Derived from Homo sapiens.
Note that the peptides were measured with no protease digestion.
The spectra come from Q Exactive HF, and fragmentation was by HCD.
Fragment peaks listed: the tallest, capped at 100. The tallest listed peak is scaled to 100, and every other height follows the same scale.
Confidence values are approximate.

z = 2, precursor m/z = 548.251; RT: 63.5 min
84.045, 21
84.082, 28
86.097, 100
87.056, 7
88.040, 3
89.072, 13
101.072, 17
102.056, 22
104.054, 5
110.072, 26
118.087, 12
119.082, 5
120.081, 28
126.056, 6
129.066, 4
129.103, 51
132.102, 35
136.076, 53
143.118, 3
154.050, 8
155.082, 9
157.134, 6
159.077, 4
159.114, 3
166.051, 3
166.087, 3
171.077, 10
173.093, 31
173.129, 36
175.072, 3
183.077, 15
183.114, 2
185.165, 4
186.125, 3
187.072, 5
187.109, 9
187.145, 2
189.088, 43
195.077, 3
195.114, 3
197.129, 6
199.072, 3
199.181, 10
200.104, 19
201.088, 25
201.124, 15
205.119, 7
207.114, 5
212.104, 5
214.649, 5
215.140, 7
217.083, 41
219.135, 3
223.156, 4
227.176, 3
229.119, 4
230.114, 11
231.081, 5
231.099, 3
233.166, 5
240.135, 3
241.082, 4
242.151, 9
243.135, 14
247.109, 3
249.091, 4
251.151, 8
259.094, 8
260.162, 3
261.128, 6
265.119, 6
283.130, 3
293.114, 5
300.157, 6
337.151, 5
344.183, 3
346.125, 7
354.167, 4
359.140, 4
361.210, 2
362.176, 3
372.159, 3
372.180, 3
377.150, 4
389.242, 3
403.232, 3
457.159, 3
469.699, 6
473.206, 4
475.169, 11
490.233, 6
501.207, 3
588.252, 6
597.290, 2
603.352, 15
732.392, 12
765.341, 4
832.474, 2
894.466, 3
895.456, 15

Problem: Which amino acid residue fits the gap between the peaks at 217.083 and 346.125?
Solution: The residue matching the gap of 129.042 is glutamate (E), residue mass 129.043.

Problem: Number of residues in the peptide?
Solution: Length: 9 residues.

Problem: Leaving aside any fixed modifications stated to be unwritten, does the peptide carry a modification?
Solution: Yes. Modification(s): oxidation on M6.

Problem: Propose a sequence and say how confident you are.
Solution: SEEEIM(ox)TQL
Probability correct: 99%

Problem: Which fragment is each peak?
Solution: y1 at 132.10, y2 at 260.16, y3 at 361.21, b2 at 217.08, b3 at 346.13, b4 at 475.17, b5 at 588.25, y2-H2O at 242.15, y2-NH3 at 243.14, y3-NH3 at 344.18, y4-H2O at 490.23, b2-H2O at 199.07, b4-H2O at 457.16, a2 at 189.09, internal EEI-H2O at 354.17, internal M(ox)TQ-H2O at 359.14, internal IM(ox)T at 362.18, internal EEI at 372.18, internal M(ox)TQ at 377.15, Imm-E-H2O at 84.05, Imm-L/I at 86.10, Imm-Q at 101.07, Imm-E at 102.06, Imm-M at 104.05